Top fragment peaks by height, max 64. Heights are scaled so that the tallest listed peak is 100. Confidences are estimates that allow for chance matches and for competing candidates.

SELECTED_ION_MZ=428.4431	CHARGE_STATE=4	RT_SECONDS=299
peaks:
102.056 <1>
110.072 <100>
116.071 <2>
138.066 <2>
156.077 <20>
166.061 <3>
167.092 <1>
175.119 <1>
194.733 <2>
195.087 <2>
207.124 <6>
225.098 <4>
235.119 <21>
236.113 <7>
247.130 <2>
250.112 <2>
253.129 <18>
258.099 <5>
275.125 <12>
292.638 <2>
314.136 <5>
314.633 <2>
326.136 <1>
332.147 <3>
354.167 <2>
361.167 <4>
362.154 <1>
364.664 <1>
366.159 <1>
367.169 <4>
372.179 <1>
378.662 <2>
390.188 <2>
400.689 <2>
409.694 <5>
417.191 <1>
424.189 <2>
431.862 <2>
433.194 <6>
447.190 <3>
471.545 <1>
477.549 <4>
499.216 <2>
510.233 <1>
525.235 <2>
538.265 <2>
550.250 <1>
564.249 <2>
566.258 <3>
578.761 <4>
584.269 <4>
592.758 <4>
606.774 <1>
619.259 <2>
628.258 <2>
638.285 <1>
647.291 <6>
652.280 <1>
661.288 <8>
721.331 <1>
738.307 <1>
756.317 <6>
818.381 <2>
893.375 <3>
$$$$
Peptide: HHSHEQHPHGHHPH [very strong]
Mods: none; Molecular formula: C73H95N31O19; Theoretical neutral mass: 1709.7420 Da; Matched intensity: 77%; Protein's organism: Homo sapiens; Measured neutral mass: 1709.743 Da; Residues whose order the peaks leave open: none
Fragment ions: 156.077 y(1); 253.129 y(2); 390.188 y(3); 584.269 y(5); 292.638 y(5)(2+); 721.331 y(6); 361.167 y(6)(2+); 818.381 y(7); 409.694 y(7)(2+); 606.774 y(10)(2+); 525.235 y(13)(3+); 275.125 b(2); 138.066 b(2)(2+); 362.154 b(3); 499.216 b(4); 250.112 b(4)(2+); 628.258 b(5); 314.633 b(5)(2+); 756.317 b(6); 378.662 b(6)(2+); 893.375 b(7); 447.190 b(7)(2+); 564.249 b(9)(2+); 592.758 b(10)(2+); 661.288 b(11)(2+); 235.119 y(2)-H2O; 372.179 y(3)-H2O; 738.307 b(6)-H2O; 652.280 b(11)-H2O(2+); 247.130 a(2); 424.189 parent-NH3(4+); 167.092 HG-CO internal; 195.087 HG internal; 225.098 HS internal; 332.147 HGH internal; 566.258 PHGHH internal; 102.056 imm E; 110.072 imm H

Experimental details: The sample under study is from Homo sapiens. Experimental condition: material: blood plasma. MS/MS fragmentation: HCD.